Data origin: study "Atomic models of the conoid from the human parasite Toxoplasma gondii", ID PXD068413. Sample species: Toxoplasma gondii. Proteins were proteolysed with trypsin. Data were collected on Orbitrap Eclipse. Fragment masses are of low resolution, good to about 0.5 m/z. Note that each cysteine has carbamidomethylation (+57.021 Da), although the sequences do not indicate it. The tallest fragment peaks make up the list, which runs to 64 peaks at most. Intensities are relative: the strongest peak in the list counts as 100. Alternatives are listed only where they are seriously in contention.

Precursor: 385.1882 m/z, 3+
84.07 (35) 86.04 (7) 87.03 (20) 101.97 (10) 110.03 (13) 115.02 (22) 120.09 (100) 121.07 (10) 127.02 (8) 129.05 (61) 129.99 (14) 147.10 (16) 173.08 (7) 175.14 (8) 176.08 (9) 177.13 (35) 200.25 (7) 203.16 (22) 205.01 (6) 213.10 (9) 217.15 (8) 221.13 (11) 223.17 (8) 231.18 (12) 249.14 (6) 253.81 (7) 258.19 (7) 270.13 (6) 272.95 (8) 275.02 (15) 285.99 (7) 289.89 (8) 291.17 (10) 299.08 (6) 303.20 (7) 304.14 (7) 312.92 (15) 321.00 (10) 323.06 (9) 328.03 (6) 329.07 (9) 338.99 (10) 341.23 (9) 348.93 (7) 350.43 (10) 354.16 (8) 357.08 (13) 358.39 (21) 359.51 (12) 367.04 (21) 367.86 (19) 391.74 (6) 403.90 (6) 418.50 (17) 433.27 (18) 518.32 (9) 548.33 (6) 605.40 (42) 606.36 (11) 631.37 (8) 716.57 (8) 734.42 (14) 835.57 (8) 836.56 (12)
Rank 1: GGGFTEGDSAKK
Estimated confidence: 99%
Alternative assignments: nothing close
Mods: none | Source protein: Uncharacterized protein (TGME49_229640, S8F075) | Residues: 110-121 | Species: Toxoplasma gondii | Neutral mass: 1152.543 Da
Peak annotations: 87.03 is a2, 115.02 is b2, 120.09 is imm. F, 129.05 is y1-H2O, 147.10 is y1, 217.15 is y4++, 258.19 is y2-NH3, 291.17 is a4, 303.20 is y6++, 418.50 is y8++, 433.27 is y4, 548.33 is y5, 605.40 is y6, 734.42 is y7, 835.57 is y8